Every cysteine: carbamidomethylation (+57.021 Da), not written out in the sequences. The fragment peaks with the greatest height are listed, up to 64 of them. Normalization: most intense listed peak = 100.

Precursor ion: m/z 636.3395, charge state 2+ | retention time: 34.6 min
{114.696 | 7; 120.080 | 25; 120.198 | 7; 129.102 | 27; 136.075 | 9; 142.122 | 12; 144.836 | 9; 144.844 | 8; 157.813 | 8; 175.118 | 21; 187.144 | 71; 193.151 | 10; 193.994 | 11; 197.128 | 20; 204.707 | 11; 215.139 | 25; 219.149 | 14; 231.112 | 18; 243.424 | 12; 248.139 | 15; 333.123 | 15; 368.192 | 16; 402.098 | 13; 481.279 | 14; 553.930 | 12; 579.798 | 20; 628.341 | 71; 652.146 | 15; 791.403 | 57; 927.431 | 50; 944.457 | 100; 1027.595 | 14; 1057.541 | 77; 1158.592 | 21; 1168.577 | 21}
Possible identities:
#1 ITIH(ox)YPEQVR - 90%
Formula: C57H90N16O17
Mass error: -2.0 ppm
Explained intensity: 67%
Backbone bonds with an ion: 6 of 9
Stretches of unproven order: P6-V9
Peak annotations:
175.118	y1+ +R
628.341	y5+
791.403	y6+ +Y
944.457	y7+ +H(ox)
1057.541	y8+ +I
1158.592	y9+ +T
579.798	y9++
215.139	b2+ +IT
481.279	b4+ +IH(ox)
927.431	y7-NH3+
197.128	b2-H2O+
187.144	a2+
368.192	TIH(ox) internal
136.075	imm(Y)

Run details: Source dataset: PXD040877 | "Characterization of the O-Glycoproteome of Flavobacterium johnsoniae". The specimen is from Flavobacterium johnsoniae UW101. The sample was digested using trypsin. Instrument used: Orbitrap Fusion Lumos.